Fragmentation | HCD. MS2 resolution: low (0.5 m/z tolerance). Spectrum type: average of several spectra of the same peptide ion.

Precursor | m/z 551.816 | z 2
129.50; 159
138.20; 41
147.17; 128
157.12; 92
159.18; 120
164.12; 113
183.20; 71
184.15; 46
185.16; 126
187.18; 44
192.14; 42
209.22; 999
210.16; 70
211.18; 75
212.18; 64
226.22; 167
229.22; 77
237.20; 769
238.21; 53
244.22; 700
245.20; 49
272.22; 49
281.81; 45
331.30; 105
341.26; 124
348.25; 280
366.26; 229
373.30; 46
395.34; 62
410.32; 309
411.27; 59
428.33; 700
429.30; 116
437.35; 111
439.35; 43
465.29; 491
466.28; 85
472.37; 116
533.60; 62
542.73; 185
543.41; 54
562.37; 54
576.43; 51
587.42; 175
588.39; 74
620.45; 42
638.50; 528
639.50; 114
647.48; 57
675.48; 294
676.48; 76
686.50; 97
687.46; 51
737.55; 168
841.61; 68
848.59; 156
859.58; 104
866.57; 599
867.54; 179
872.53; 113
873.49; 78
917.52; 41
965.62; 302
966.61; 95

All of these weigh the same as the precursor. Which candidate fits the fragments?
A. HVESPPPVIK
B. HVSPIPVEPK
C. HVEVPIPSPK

C. Matching the b and y ions to the spectrum gives 7 for A, 9 for B and 15 for C.

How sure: 0.99
Peak assignments: {"147.17": "y1", "244.22": "y2", "331.30": "y3", "428.33": "y4", "638.50": "y6", "737.55": "y7", "866.57": "y8", "965.62": "y9", "237.20": "b2", "366.26": "b3", "465.29": "b4", "562.37": "b5", "675.48": "b6", "859.58": "b8", "226.22": "y2-H2O", "410.32": "y4-H2O", "620.45": "y6-H2O", "848.59": "y8-H2O", "348.25": "b3-H2O", "841.61": "b8-H2O", "209.22": "a2", "437.35": "a4", "647.48": "a6", "542.73": "prec-H2O(2+)", "429.30": "y4+i", "466.28": "b4+i", "639.50": "y6+i", "676.48": "b6+i", "867.54": "y8+i", "966.61": "y9+i"}